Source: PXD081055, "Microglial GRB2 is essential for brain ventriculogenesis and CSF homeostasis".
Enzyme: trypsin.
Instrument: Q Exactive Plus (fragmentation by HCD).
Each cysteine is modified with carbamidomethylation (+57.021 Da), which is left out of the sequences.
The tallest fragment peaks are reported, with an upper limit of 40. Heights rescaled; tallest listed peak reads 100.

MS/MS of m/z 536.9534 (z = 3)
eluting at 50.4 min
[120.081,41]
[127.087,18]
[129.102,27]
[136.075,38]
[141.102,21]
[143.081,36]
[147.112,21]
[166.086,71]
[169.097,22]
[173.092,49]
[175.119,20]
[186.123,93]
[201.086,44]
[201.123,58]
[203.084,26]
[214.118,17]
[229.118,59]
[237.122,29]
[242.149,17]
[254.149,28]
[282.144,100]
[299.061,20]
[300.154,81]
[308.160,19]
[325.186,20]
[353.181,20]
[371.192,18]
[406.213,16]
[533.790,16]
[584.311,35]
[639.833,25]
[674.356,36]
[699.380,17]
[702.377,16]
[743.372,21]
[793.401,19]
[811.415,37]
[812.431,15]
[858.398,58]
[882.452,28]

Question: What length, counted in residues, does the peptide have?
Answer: 15 amino acid residues.

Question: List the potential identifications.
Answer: AELQTALAHTQQAAR
Assignment confidence: 0.99
Not ruled out: -

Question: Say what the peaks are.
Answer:
mz,ion
175.119,y1
674.356,y6
811.415,y7
406.213,y7++
882.452,y8
533.790,y10++
584.311,y11++
201.086,b2
793.401,y7-H2O
639.833,y12-NH3++
173.092,a2
353.181,internal-ELQ-H2O
371.192,internal-ELQ